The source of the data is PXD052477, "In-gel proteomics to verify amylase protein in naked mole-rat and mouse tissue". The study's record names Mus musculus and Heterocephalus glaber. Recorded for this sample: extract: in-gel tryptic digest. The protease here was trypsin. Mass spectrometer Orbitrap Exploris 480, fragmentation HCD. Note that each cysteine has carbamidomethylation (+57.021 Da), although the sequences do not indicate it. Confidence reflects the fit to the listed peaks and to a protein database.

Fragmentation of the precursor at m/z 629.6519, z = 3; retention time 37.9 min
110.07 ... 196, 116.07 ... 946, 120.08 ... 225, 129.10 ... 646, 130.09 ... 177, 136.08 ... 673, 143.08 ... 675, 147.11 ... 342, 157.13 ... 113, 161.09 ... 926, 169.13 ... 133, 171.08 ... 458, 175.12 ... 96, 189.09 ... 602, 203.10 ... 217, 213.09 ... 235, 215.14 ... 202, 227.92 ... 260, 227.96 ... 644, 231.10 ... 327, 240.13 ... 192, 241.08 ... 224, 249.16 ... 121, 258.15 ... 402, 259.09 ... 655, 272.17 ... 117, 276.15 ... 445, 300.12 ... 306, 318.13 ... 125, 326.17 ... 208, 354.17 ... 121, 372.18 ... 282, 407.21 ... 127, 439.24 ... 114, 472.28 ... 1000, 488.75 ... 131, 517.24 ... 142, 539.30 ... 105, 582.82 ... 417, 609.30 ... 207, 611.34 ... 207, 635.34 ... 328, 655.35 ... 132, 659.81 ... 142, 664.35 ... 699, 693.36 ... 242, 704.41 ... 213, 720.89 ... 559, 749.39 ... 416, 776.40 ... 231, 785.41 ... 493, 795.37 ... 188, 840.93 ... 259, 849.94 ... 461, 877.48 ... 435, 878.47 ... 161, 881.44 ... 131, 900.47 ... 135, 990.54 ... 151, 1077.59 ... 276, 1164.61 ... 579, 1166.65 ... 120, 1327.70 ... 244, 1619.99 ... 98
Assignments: 147.11: y1 +K, 276.15: y2 +E, 472.28: y4 +PV, 635.34: y5 +Y, 749.39: y6 +N, 877.48: y7 +K, 439.24: y7++, 1077.59: y9 +SL, 539.30: y9++, 1164.61: y10 +S, 582.82: y10++, 1327.70: y11 +Y, 664.35: y11++, 720.89: y12++ +L, 785.41: y13++ +E, 849.94: y14++ +E, 900.47: y15++ +T, 189.09: b2 +ST, 318.13: b3 +E, 129.10: y1-H2O, 130.09: y1-NH3, 258.15: y2-H2O, 655.35: y11-H2O++, 776.40: y13-H2O++, 840.93: y14-H2O++, 171.08: b2-H2O, 300.12: b3-H2O, 161.09: a2, 203.10: int. TE-CO, 213.09: int. TE-H2O, 231.10: int. TE, 241.08: int. EE-H2O, 259.09: int. EE, 326.17: int. PVE, 354.17: int. EEL-H2O, 372.18: int. EEL, 136.08: immonium Y
Putative peptide: STEELYSSLKNYPVEK
Confidence: 99%
Runners-up: none in contention
Monoisotopic mass: 1885.9309 Da
Matched intensity: 70%
Backbone bonds with an ion: 13 of 15
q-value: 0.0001
Measured neutral mass: 1885.934 Da
Order taken from the database: S8-L9, P13-V14